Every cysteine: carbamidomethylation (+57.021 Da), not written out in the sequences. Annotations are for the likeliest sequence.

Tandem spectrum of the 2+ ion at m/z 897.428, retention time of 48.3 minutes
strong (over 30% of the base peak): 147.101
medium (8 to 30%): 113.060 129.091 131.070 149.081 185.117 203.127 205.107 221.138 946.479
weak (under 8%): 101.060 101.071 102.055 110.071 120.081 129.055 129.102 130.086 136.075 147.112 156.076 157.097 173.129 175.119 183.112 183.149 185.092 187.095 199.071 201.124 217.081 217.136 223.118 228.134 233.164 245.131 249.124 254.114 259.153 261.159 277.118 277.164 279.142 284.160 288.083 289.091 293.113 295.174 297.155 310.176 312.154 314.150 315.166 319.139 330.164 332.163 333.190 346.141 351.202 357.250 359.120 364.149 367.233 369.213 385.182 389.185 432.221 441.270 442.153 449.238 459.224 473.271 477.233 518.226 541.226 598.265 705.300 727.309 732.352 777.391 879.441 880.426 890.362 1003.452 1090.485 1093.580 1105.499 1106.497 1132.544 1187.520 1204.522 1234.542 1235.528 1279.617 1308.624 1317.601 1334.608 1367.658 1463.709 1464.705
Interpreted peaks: 147.112 [y1 +K], 310.176 [y2 +Y], 598.265 [y4 +CQ], 727.309 [y5 +E], 890.362 [y6 +Y], 1003.452 [y7 +L], 1090.485 [y8 +S], 1204.522 [y9 +N], 1317.601 [y10 +L], 1464.705 [y11 +F], 201.124 [b2 +LS], 330.164 [b3 +E], 477.233 [b4 +F], 129.102 [y1-H2O], 130.086 [y1-NH3], 1187.520 [y9-NH3], 183.112 [b2-H2O], 312.154 [b3-H2O], 459.224 [b4-H2O], 173.129 [a2], 449.238 [a4], 101.071 [imm(Q)], 102.055 [imm(E)], 120.081 [imm(F)], 136.075 [imm(Y)]
First choice: LSEFLNSLYECQYK, 99%
Calculated monoisotopic mass: 1792.8342 Da
Taxon: Arabidopsis thaliana
Precursor neutral mass: 1792.841 Da
Peptide ends: one end was not made by the enzyme
Order taken from the database: L1-S2, C11-Q12

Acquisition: Sampled organism(s): Arabidopsis thaliana. Conditions of this sample: material: anthers; time: flower stage 12-15; genotype: QQS overexpression (35S:QQS-GFP); extract: anti-GFP immunoprecipitation. The proteins were cleaved with trypsin. Fragmentation: HCD; instrument: LTQ.